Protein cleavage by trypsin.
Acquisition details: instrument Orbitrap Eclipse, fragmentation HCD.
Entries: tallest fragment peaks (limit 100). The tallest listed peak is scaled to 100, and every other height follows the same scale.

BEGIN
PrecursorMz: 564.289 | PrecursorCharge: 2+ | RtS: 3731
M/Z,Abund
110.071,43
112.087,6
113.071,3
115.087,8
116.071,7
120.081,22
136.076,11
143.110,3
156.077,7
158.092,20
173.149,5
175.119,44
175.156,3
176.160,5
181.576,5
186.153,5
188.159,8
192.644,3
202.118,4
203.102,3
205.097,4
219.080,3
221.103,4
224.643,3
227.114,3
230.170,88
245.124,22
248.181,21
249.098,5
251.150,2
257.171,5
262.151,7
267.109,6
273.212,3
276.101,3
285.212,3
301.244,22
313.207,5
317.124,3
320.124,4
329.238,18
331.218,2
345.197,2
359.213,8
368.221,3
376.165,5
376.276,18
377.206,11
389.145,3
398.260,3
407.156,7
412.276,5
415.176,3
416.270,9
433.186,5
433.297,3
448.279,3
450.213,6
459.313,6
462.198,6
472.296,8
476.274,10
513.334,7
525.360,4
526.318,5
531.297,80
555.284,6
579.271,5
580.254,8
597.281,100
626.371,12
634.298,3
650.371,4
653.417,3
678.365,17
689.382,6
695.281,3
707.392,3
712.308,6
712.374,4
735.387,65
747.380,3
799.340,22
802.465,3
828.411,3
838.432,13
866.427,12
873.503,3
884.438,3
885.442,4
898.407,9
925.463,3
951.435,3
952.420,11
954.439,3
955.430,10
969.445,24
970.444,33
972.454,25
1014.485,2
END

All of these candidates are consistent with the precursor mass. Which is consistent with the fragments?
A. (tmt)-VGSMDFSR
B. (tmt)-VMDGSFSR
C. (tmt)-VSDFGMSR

C, that is, (tmt)-VSDFGMSR. Series b and y, matched ions: 5 for A, 5 for B and 12 for C.

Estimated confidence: 99%
Fragment annotation: Imm-R-17 112.087; Imm-F 120.081; y1-17 158.092; y1 175.119; int(FG) 205.097; int(MS) 219.080; cleaved tag 230.170; y2-17 245.124; y2 262.151; int(GMS) 276.101; a1 301.244; int(DFG) 320.124; b1 329.238; y3-17 376.165; b2-18 398.260; int(SDFG) 407.156; b2 416.270; y4-17 433.186; y4 450.213; b3 531.297; parent-18^2+ 555.284; y5-18 579.271; y5-17 580.254; y5 597.281; a4 650.371; b4 678.365; y6-17 695.281; a5 707.392; y6 712.308; b5 735.387; y7 799.340; a6 838.432; b6 866.427